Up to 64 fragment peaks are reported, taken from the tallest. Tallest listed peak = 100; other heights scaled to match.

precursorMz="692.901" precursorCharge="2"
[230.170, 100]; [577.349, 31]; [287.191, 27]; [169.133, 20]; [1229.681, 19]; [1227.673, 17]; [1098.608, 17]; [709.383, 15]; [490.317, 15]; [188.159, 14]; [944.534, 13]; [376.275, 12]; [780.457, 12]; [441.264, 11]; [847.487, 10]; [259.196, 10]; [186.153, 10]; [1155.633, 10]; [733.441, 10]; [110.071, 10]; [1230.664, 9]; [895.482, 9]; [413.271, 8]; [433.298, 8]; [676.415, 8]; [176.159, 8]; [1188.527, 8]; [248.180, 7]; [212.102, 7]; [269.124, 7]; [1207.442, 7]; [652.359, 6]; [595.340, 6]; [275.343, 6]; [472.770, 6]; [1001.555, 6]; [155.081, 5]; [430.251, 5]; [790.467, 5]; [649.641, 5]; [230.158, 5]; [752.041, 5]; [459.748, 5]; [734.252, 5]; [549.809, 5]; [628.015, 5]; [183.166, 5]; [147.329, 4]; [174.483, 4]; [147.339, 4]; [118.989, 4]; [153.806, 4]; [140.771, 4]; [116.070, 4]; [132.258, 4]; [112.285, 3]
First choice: (+229.16)-GPGPGGGVSGGK(+229.16)
Chance of being right: 99%
Elemental formula: C54[13C]8H103N15[15N]2O18; Calculated monoisotopic mass: 1383.7876 Da; Share of listed intensity explained: 61%; Backbone bonds with an ion: 11 of 11; Organism: Homo sapiens; Precursor neutral mass: 1383.787 Da; Order not fixed by the main ion series: none
Fragment assignments: int PG = 155.081; int GPG = 212.102; cleaved tag = 230.170; a1 = 259.196; int GPGG = 269.124; b1 = 287.191; y1 = 376.275; a3 = 413.271; y2 = 433.298; b3 = 441.264; y9^2+ = 472.770; y3 = 490.317; y11^2+ = 549.809; y4 = 577.349; b5 = 595.340; b6 = 652.359; y5 = 676.415; b7 = 709.383; y6 = 733.441; y7 = 790.467; y8 = 847.487; b9 = 895.482; y9 = 944.534; y10 = 1001.555; y11 = 1098.608

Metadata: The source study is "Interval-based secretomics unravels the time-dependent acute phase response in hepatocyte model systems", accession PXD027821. The sample under study is from Homo sapiens. Sample conditions: material: secretome (cell culture supernatant). Enzymatic digestion was performed using trypsin. MS used: Q Exactive.